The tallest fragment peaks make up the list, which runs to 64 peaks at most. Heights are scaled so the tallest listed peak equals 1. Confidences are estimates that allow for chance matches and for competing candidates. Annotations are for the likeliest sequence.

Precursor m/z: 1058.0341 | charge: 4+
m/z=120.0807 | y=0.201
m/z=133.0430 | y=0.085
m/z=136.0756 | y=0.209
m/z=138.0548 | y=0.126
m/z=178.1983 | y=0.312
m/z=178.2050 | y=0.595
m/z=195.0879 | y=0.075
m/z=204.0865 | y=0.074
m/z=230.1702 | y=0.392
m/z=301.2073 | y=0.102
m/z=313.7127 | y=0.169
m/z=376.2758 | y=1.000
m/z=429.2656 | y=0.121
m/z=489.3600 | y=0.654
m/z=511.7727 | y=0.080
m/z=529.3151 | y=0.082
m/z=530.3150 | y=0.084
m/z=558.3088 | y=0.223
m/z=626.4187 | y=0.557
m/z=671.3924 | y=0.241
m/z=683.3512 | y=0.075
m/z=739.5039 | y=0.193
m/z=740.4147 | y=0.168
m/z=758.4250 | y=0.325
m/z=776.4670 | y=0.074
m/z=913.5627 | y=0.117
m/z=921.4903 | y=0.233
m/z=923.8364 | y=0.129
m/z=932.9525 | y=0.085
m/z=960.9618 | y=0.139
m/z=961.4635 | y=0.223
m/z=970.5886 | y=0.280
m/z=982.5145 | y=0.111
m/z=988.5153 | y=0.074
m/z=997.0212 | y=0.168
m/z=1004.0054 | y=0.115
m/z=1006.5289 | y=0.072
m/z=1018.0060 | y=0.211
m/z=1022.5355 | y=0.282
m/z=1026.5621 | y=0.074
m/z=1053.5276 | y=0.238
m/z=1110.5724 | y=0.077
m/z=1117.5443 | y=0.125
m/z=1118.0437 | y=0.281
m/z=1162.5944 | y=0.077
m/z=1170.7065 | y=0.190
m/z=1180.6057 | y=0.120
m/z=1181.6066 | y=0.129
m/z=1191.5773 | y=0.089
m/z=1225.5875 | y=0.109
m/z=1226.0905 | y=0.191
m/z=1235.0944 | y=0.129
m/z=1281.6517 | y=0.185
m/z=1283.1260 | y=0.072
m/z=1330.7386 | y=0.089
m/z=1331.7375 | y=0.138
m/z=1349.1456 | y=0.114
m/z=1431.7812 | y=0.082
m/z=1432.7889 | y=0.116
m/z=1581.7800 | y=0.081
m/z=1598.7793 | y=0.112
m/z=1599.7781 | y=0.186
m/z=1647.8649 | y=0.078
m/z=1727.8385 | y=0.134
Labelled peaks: 376.2758 = y1+ +K[+229.1629], 489.3600 = y2+ +I, 626.4187 = y3+ +H, 313.7127 = y3++, 739.5039 = y4+ +L, 913.5627 = y6+ +SS, 970.5886 = y7+ +G, 529.3151 = y8++ +S, 1170.7065 = y9+ +I, 1330.7386 = y10+ +C[+57.0215], 1431.7812 = y11+ +T, 1647.8649 = y13+ +DT, 301.2073 = b1+ +[+229.1629]-A, 429.2656 = b2+ +Q, 558.3088 = b3+ +E, 671.3924 = b4+ +L, 758.4250 = b5+ +S, 921.4903 = b6+ +Y, 1022.5355 = b7+ +T, 1180.6057 = b9+ +SA, 1281.6517 = b10+ +T, 1598.7793 = b13+ +TTD, 960.9618 = b16++ +QHG, 1117.5443 = b19++ +LAE, 740.4147 = b5-H2O+, 1162.5944 = b9-H2O+, 1225.5875 = b21-H2O++, 1226.0905 = b21-NH3++, 530.3150 = a3+, 1053.5276 = precursor-NH3++++, 195.0879 = HG internal, 120.0807 = F immonium, 133.0430 = C(cam) immonium, 136.0756 = Y immonium, 230.1702 = cleaved tag, 961.4635 = b16++ 13C, 1118.0437 = b19++ 13C, 1181.6066 = b9+ 13C, 1331.7375 = y10+ 13C, 1432.7889 = y11+ 13C, 1599.7781 = b13+ 13C
Shortlist: {"[+229.1629]-AQELSYTSATTTDQHGLAEFSIDTTC[+57.0215]ISGSSLHIK[+229.1629] selected as M+1": "weak", "[+229.1629]-AQELSYTSATTTDQ[+0.9840]HGLAEFSIDTTC[+57.0215]ISGSSLHIK[+229.1629]": "very weak"}
The 1 Da shift has two readings: isotope or deamidation.
Source protein: Murinoglobulin-1 (Mug1, P28665)
Location: 378-412
Taxon: Mus musculus
Precursor neutral mass: 4228.107 Da (M+1 peak)

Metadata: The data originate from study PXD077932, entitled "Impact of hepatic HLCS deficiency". Sample from Mus musculus. Cleaved with trypsin. For these measurements the instrument was Orbitrap Fusion Lumos and fragmentation was done by HCD.